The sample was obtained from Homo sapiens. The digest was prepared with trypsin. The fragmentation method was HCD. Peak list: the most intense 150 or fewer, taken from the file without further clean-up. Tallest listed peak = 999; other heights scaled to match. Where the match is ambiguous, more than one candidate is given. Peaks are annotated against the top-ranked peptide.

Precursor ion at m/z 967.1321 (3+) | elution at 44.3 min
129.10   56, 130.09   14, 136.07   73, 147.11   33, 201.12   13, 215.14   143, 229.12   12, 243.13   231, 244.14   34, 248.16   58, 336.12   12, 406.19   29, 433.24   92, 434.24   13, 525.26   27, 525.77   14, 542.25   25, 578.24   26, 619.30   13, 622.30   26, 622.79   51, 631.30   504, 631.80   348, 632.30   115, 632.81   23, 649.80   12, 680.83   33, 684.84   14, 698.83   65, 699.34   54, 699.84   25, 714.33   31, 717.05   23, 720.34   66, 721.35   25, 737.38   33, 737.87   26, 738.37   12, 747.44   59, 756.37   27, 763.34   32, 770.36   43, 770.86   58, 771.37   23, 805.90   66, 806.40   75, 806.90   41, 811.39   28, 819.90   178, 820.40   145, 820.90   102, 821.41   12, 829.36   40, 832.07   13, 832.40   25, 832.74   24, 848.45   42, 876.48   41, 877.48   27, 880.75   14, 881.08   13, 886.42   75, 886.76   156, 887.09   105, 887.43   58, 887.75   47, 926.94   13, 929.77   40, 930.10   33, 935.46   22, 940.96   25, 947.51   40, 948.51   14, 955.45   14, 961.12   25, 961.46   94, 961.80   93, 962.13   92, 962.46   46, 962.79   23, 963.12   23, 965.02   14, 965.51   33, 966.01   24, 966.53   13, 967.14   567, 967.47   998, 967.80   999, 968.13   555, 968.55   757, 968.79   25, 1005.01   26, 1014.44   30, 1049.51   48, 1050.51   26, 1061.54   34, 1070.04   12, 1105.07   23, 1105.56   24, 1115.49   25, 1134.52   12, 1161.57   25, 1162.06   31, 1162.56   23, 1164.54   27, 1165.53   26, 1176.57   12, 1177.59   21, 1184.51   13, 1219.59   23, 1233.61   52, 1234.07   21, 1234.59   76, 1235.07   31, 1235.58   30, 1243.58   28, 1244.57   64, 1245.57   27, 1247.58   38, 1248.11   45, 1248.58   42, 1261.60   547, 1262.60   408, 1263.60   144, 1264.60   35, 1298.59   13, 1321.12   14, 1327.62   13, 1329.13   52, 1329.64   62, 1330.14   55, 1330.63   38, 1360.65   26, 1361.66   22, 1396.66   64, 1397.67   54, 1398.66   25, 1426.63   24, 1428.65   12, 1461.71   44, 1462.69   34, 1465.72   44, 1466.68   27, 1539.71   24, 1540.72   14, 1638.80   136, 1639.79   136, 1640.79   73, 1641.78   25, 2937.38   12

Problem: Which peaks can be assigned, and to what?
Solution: 147.11 [y1 +K] | 248.16 [y2 +T] | 433.24 [y4 +NA] | 619.30 [y6 +AD] | 720.34 [y7 +T] | 848.45 [y8 +K] | 935.46 [y9 +S] | 1049.51 [y10 +N] | 525.26 [y10^2+] | 1164.54 [y11 +D] | 1261.60 [y12 +P] | 631.30 [y12^2+] | 1360.65 [y13 +V] | 680.83 [y13^2+] | 737.38 [y14^2+ +L] | 1161.57 [y21^2+] | 1247.58 [y23^2+ +GD] | 832.07 [y23^3+] | 1329.13 [y24^2+ +Y] | 886.42 [y24^3+] | 243.13 [b2 +LE] | 406.19 [b3 +Y] | 578.24 [b5 +GD] | 763.34 [b7 +NA] | 1426.63 [b12] | 1539.71 [b13 +L] | 770.36 [b13^2+] | 1638.80 [b14 +V] | 819.90 [b14^2+] | 1176.57 [b21^2+] | 1234.07 [b22^2+ +D] | 129.10 [y1-18] | 130.09 [y1-17] | 1243.58 [y12-18] | 1244.57 [y12-17] | 622.30 [y12-18^2+] | 622.79 [y12-17^2+] | 811.39 [b14-17^2+] | 215.14 [a2] | 961.12 [prec-18^3+] | 961.46 [prec-17^3+] | 201.12 [int(DL-28)] | 229.12 [int(DL)] | 336.12 [int(YGD)] | 542.25 [int(PDNSK)] | 136.07 [immonium Y] | 244.14 [b2 13C] | 434.24 [y4 13C] | 525.77 [y10^2+ 13C] | 631.80 [y12^2+ 13C] | 632.30 [y12^2+ 13C2] | 632.81 [y12^2+ 13C3] | 721.35 [y7 13C] | 770.86 [b13^2+ 13C] | 771.37 [b13^2+ 13C2] | 820.40 [b14^2+ 13C] | 820.90 [b14^2+ 13C2] | 832.40 [y23^3+ 13C] | 886.76 [y24^3+ 13C] | 887.09 [y24^3+ 13C2] | 887.43 [y24^3+ 13C3] | 961.80 [prec-17^3+ 13C] | 962.13 [prec-17^3+ 13C2] | 962.46 [prec-17^3+ 13C3] | 1050.51 [y10 13C] | 1165.53 [y11 13C] | 1245.57 [y12-17 13C] | 1262.60 [y12 13C] | 1263.60 [y12 13C2] | 1264.60 [y12 13C3] | 1329.64 [y24^2+ 13C] | 1330.14 [y24^2+ 13C2] | 1330.63 [y24^2+ 13C3] | 1361.66 [y13 13C] | 1540.72 [b13 13C]

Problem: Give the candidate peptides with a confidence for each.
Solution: LEYGDNAEKYKDLVPDNSKTADNATK (almost certain, 99%)